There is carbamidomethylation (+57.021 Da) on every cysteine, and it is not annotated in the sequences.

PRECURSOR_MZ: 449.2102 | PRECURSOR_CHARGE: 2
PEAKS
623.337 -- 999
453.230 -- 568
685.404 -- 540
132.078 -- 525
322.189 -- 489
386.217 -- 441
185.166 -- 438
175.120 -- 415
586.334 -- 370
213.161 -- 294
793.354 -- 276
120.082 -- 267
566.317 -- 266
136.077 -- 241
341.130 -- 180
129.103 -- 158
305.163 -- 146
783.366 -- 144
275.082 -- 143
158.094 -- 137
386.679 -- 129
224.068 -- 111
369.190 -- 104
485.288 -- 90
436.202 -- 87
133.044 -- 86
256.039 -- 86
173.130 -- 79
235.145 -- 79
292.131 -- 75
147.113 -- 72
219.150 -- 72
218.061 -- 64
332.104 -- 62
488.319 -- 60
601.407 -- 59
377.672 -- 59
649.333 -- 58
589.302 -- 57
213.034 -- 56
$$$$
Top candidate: NCGLMFR [firm]
Calculated mass: 896.3997 Da
Share of listed intensity explained: 45%
Cleavages seen: 6 of 6
Measured neutral mass: 896.406 Da
Assignments: imm F = 120.08 | imm C(cam) = 133.04 | y1-17 = 158.09 | y1 = 175.12 | internal-CG = 218.06 | b2 = 275.08 | y2-17 = 305.16 | y2 = 322.19 | b3 = 332.10 | y3-17 = 436.20 | y3 = 453.23 | y4 = 566.32 | y5 = 623.34 | y6 = 783.37

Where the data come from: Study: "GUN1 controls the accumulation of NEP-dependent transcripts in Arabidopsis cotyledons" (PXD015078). Taxonomy: Arabidopsis thaliana. Protease for the digest: trypsin. Measured on Q Exactive.